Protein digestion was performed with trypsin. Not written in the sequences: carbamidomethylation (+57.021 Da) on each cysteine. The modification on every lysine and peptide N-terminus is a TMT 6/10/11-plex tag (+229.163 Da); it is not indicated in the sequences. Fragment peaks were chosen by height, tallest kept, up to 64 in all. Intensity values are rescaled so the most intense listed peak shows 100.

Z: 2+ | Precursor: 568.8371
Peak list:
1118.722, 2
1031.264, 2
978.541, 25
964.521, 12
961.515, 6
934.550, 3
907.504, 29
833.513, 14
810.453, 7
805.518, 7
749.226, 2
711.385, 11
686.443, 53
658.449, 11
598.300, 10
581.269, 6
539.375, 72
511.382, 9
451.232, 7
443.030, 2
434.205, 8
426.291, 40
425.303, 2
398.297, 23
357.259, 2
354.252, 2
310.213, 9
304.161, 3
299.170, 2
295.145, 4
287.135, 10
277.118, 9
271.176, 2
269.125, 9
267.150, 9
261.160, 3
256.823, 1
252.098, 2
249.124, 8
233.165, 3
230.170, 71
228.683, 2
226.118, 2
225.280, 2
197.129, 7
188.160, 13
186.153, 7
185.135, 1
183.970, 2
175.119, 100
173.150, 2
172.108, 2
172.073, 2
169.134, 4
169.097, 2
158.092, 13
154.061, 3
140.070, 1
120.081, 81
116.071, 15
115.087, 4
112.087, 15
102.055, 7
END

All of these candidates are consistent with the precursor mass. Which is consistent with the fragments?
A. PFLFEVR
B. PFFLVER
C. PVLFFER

Option C. Series b and y, matched ions: 2 for A, 4 for B and 10 for C.

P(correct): 99%
Annotated peaks: 175.119 -> y1 | 304.161 -> y2 | 451.232 -> y3 | 598.300 -> y4 | 711.385 -> y5 | 810.453 -> y6 | 426.291 -> b2 | 539.375 -> b3 | 686.443 -> b4 | 833.513 -> b5 | 158.092 -> y1-NH3 | 287.135 -> y2-NH3 | 434.205 -> y3-NH3 | 581.269 -> y4-NH3 | 398.297 -> a2 | 511.382 -> a3 | 658.449 -> a4 | 805.518 -> a5 | 233.165 -> internal-LF-CO | 249.124 -> internal-FE-CO | 261.160 -> internal-LF | 267.150 -> internal-FF-CO | 277.118 -> internal-FE | 295.145 -> internal-FF | 102.055 -> imm E | 112.087 -> imm R-NH3 | 120.081 -> imm F | 230.170 -> whole tag